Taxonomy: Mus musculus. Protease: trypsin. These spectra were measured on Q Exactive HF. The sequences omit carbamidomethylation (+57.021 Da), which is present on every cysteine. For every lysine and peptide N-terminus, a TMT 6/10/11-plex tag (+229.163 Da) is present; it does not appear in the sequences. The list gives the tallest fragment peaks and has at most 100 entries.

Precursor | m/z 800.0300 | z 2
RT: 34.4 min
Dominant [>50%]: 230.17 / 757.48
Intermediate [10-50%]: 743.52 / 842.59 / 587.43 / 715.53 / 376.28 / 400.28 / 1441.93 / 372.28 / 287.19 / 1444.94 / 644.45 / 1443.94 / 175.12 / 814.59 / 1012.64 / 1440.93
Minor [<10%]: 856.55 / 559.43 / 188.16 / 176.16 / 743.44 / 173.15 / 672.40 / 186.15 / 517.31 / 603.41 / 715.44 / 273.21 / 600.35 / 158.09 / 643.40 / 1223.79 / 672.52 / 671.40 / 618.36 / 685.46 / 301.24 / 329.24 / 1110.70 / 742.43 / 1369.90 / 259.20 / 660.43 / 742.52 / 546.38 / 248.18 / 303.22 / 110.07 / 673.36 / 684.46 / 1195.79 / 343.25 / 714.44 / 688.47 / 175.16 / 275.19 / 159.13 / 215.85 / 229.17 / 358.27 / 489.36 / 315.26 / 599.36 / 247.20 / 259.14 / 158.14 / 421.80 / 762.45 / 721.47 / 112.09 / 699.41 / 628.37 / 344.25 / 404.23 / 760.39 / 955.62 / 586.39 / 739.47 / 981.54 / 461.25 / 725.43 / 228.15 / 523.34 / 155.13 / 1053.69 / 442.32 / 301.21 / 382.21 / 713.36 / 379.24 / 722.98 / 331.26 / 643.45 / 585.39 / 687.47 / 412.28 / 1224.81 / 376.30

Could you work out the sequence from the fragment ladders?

A neutral mass of 1598.045 Da follows from the precursor at m/z 800.0300 with charge 2+.

y series, reading in from the C-terminus, initial value water plus a proton (19.018):
y1 376.28: +357.26 = K(+229.16)
y2 489.36: +113.08 = L/I
y3 546.38: +57.02 = G
y4 603.41: +57.03 = G
y5 660.43: +57.02 = G
y6 757.48: +97.05 = P
y7 856.55: +99.07 = V
y8 955.62: +99.07 = V
y9 1012.64: +57.02 = G
MH+ minus the last y ion: 586.41 = K(+229.16) with the terminal +229.16

b series, reading in from the N-terminus, initial value a proton (1.007):
b1 587.43: +586.42 = K(+229.16) with the terminal +229.16
b2 644.45: +57.02 = G
b3 743.52: +99.07 = V
b4 842.59: +99.07 = V
b 1053.69: +211.10 = possibly N + P
b 1110.70: +57.01 = G
b 1223.79: +113.09 = L/I
(MH+ - H2O) less the final b ion: 357.25 = K(+229.16)

The peptide that matches is KGVVPGGGLK, with a calculated mass of 1598.049 Da. The ladders do not distinguish L from I.

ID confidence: 0.90
Peak assignments:
- 230.17: intact tag
- 358.27: y1-H2O
- 376.28: y1
- 379.24: y6^2+
- 382.21: PGGGL internal
- 489.36: y2
- 546.38: y3
- 559.43: a1
- 585.39: y4-H2O
- 587.43: b1
- 603.41: y4
- 643.40: y5-NH3
- 644.45: b2
- 660.43: y5
- 715.53: a3
- 743.52: b3
- 757.48: y6
- 814.59: a4
- 842.59: b4
- 856.55: y7
- 955.62: y8
- 1012.64: y9
- 1053.69: b7
- 1110.70: b8
- 1195.79: a9
- 1223.79: b9